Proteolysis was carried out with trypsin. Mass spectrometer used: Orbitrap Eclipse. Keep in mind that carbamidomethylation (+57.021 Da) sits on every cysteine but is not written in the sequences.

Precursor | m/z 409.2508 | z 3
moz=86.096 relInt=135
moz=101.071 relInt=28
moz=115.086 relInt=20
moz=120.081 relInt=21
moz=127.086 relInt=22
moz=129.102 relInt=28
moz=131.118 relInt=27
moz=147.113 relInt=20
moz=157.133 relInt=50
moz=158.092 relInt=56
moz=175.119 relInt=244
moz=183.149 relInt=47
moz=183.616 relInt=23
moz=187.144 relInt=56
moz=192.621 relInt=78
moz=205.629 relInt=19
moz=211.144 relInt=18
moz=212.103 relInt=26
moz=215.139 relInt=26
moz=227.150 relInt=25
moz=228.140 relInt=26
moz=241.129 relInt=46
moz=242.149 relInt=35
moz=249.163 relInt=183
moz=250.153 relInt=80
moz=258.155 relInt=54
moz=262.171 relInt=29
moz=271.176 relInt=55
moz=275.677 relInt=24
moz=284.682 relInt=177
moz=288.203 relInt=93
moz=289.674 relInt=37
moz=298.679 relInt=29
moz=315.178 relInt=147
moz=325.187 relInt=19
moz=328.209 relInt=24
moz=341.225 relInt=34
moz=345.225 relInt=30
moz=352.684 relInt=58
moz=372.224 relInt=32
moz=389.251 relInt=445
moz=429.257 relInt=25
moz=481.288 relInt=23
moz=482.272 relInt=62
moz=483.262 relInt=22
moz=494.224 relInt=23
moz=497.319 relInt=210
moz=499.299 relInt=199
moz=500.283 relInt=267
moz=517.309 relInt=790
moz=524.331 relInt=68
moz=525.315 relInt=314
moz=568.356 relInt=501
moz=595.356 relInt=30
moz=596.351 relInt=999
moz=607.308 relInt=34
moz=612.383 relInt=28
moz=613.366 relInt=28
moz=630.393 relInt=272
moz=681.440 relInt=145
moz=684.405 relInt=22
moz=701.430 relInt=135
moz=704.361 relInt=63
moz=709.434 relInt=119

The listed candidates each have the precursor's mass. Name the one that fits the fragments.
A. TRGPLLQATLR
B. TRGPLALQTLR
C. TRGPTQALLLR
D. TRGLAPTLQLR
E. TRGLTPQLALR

B (TRGPLALQTLR).

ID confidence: high, 99%
Labelled peaks:
175.119,y1
288.203,y2
389.251,y3
517.309,y4
630.393,y5
701.430,y6
258.155,b2
315.178,b3
158.092,b3++
525.315,b5
596.351,b6
298.679,b6++
709.434,b7
271.176,y2-NH3
372.224,y3-NH3
499.299,y4-H2O
500.283,y4-NH3
250.153,y4-H2O++
612.383,y5-H2O
613.366,y5-NH3
684.405,y6-NH3
241.129,b2-NH3
289.674,b6-H2O++
497.319,a5
568.356,a6
681.440,a7
183.149,int PL-CO
187.144,int TL-CO
211.144,int PL
215.139,int TL
242.149,int LQ
86.096,immonium L/I
101.071,immonium Q